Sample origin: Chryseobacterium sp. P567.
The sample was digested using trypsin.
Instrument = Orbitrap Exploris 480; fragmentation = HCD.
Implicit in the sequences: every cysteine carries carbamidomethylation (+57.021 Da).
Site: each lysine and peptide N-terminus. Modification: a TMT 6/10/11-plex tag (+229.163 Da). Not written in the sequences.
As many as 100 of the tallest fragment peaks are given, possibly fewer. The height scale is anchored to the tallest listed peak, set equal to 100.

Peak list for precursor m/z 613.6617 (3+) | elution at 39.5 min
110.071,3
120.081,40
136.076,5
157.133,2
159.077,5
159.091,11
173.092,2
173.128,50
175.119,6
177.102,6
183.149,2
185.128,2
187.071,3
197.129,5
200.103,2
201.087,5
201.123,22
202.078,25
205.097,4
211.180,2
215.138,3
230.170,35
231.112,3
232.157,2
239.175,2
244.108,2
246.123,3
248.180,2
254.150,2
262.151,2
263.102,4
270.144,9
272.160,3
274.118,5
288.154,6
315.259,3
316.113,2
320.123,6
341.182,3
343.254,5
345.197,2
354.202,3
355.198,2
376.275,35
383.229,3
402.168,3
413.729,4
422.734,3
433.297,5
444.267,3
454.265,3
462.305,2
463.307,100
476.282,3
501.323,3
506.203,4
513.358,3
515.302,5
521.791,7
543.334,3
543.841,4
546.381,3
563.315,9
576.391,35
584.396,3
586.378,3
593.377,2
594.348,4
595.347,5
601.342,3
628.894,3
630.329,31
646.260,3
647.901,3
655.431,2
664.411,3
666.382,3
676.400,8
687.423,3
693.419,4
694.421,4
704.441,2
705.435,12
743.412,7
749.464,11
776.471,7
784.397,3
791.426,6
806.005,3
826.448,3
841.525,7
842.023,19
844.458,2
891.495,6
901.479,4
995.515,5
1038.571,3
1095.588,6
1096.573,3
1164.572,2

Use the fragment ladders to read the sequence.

Taking the precursor at m/z 613.6617 with its charge of 3+, we get a neutral mass of 1837.963 Da.

Reading from the C-terminal end, the y series starts at water plus a proton (19.018):
y1 175.119: +156.101 = R
y2 262.151: +87.032 = S
y4 476.282: +214.131 = maybe L/I + T; order not shown
y5 563.315: +87.033 = S
y6 676.400: +113.085 = L/I
y7 791.426: +115.026 = D
y9 995.515: +204.089 = maybe F + G; order not shown
Interval from the last y ion to the full peptide (MH+): 843.46 = a gap (residues unknown)

b series | from N-terminus | start H+ (1.007):
b1 345.197: +344.190 = D with the terminal +229.16
b2 444.267: +99.070 = V
b3 515.302: +71.035 = A
b4 630.329: +115.027 = D
b5 743.412: +113.083 = L/I
b6 844.458: +101.046 = T
b7 901.479: +57.021 = G

Between the cleavages of b 901.479 and y 791.426, by the precursor mass: 147.07 = F

These singly charged ions give only part of the sequence: DVADLTGFDLS[214.131 Da]SR. L is written for L/I.

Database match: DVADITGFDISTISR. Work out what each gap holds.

214.131: TI, 214.132 by calculation
The peptide's calculated mass is 1837.962 Da.

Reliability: secure, 99%
Annotated peaks: immonium F 120.081, whole tag 230.170, b4 630.329, y5 563.315, y6 676.400, b5 743.412, y7 791.426, y1 175.119, b3 515.302, y9 995.515, b7 901.479, b6-H2O 826.448, y4 476.282, b2 444.267, b6 844.458, y2 262.151, b1 345.197